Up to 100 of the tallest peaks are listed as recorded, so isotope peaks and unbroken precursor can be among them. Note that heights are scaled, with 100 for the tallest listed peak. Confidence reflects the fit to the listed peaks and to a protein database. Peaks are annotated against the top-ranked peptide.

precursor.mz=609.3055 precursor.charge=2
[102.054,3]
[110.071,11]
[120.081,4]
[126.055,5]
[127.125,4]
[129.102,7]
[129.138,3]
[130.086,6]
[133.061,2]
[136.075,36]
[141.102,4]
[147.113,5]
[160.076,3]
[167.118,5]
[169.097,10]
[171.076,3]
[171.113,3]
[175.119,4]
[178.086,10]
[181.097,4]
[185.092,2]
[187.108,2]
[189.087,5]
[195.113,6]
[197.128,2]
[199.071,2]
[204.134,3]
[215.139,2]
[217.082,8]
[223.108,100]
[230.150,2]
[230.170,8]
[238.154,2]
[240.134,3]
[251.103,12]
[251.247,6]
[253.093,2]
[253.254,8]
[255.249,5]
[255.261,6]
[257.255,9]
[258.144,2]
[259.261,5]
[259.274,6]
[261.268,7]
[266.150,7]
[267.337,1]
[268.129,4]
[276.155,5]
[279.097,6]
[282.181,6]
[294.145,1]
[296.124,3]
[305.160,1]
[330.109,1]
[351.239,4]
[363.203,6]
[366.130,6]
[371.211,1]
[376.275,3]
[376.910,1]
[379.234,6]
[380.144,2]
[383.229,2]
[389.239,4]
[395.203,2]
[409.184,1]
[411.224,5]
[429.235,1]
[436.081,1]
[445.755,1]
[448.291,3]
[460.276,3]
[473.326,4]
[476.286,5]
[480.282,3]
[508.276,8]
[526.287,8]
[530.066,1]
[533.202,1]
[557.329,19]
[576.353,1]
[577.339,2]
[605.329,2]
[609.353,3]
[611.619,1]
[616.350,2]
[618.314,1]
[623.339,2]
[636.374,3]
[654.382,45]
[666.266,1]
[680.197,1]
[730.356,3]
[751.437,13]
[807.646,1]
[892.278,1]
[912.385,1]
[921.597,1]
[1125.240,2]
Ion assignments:
mz,ion
147.113,y1
276.155,y2
389.239,y3
460.276,y4
557.329,y5
654.382,y6
751.437,y7
251.103,b2
366.130,b3
129.102,y1-H2O
130.086,y1-NH3
258.144,y2-H2O
636.374,y6-H2O
223.108,a2
141.102,internal-PA-CO
167.118,internal-PP-CO
169.097,internal-PA
189.087,internal-DT-CO
195.113,internal-PP
199.071,internal-DT-H2O
217.082,internal-DT
266.150,internal-PPA
279.097,internal-YD
282.181,internal-PAL
363.203,internal-PPPA
379.234,internal-PPAL
380.144,internal-YDT
411.224,internal-PALE
476.286,internal-PPPAL
508.276,internal-PPALE
605.329,internal-PPPALE
102.054,immonium E
136.075,immonium Y
Best match: SYDTPPPALEK, 99%
Theoretical neutral mass: 1216.5976 Da | Source protein: phosphoglycerate mutase (2,3-diphosphoglycerate-dependent) (MGAL_10B040287, A0A8B6FA55) | Neutral mass: 1216.596 Da | Residues whose order the peaks leave open: S1-Y2

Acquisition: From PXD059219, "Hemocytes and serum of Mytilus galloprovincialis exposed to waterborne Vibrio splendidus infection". The sample under study is from Mytilus galloprovincialis. Sample conditions: run type: fraction series; material: hemocytes; tmt mix: 5 control and 5 Vibrio splendidus infected pools; fraction: high pH fraction 1. Digest: trypsin. The instrument was LTQ Orbitrap Elite.